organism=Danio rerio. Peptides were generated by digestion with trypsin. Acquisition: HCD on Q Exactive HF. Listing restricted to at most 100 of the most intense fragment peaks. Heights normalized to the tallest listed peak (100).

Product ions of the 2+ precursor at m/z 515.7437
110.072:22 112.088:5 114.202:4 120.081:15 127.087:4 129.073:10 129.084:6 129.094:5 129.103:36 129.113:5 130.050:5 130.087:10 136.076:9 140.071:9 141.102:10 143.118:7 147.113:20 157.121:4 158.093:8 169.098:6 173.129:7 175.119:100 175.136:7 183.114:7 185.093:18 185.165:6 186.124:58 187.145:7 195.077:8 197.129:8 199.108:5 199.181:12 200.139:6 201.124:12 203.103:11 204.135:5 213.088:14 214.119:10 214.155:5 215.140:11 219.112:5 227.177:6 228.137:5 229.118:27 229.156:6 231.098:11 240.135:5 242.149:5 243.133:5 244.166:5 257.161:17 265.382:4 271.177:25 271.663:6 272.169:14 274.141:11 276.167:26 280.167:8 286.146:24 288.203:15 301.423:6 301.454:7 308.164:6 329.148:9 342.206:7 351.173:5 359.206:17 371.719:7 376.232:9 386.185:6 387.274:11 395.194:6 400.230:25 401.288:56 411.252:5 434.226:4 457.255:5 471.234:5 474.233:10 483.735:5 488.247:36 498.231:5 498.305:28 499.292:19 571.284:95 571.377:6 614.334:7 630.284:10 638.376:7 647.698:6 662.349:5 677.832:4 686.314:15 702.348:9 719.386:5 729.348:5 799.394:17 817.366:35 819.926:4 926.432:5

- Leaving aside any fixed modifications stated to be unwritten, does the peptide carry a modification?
  No, none.

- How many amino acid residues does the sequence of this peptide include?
  Residue count: 9.

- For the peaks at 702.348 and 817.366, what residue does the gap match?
  They sit 115.018 apart, and that matches aspartate (D) (residue mass 115.027).

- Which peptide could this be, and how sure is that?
  NVDVDPDTR
Confidence: highly likely, 95%

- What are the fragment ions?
  immonium R-NH3 112.088, immonium R 129.113, y1-NH3 158.093, y1 175.119, a2 186.124, b2 214.119, y2 276.167, b3 329.148, y4 488.247, y6 702.348, y7 817.366

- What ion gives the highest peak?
  m/z 175.119 is due to y1, that is, the last residue (R), charge 1+.